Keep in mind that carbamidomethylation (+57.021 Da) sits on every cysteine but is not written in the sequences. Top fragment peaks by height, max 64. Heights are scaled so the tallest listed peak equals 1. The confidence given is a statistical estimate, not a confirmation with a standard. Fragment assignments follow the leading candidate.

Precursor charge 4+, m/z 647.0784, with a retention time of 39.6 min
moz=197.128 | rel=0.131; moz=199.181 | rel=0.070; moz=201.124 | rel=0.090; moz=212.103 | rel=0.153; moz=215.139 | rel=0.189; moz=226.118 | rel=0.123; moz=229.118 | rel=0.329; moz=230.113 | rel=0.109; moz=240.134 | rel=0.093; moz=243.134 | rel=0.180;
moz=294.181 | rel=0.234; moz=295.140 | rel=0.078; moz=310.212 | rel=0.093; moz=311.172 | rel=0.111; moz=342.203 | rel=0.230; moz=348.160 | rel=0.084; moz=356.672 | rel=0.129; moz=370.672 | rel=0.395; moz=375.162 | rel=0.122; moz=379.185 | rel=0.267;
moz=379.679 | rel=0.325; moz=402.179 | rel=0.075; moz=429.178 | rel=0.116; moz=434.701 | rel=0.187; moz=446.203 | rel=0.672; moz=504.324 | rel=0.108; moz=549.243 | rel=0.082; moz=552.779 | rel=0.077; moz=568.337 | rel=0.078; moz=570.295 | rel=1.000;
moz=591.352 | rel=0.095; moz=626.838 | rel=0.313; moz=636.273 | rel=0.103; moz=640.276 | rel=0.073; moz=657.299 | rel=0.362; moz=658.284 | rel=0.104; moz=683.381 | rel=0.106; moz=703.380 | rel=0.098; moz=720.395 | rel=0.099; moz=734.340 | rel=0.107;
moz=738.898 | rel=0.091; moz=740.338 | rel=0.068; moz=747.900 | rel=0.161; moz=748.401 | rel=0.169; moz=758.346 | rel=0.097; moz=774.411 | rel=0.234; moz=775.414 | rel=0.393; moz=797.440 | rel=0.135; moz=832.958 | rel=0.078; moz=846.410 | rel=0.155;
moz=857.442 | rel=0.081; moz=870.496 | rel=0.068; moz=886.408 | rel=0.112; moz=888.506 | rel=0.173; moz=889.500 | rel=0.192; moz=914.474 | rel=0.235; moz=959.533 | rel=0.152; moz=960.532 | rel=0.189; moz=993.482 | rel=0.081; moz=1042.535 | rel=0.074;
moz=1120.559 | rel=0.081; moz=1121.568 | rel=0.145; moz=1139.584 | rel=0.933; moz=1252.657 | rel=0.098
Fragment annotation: y2 +FK = 294.181, y4 +PI = 504.324, y5 +S = 591.352, y6 +E = 720.395, y7 +H = 857.442, y8 +G = 914.474, y9 +Q = 1042.535, y10 +P = 1139.584, y10++ = 570.295, y11 +L = 1252.657, y11++ = 626.838, y12++ +I = 683.381, y13++ +E = 747.900, y14++ +V = 797.440, y10-H2O = 1121.568, y13-H2O++ = 738.898, int(VEI) = 342.203, int(YAPN) = 446.203, int(PQGHE) = 549.243, int(PQGHES) = 636.273, y13++ M+1 = 748.401
Proposed peptide: [Acetyl]-M[Oxidation]QYAPNTQVEILPQGHESPIFK [0.90]
Modifications: acetylation on the N-terminus and oxidation on M1
Formula: C116H177N29O36S
Monoisotopic mass: 2584.2632 Da
Intensity explained: 45%
Backbone bonds with an ion: 12 of 21
Species: Homo sapiens
Precursor neutral mass: 2584.284 Da
Order taken from the database: M1-Q8, P19-I20, F21-K22

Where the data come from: The material is from Homo sapiens. Recorded for this sample: material: extracellular vesicles from monocyte-derived macrophages. Peptides were generated by digestion with trypsin. Peptide fragmentation: HCD.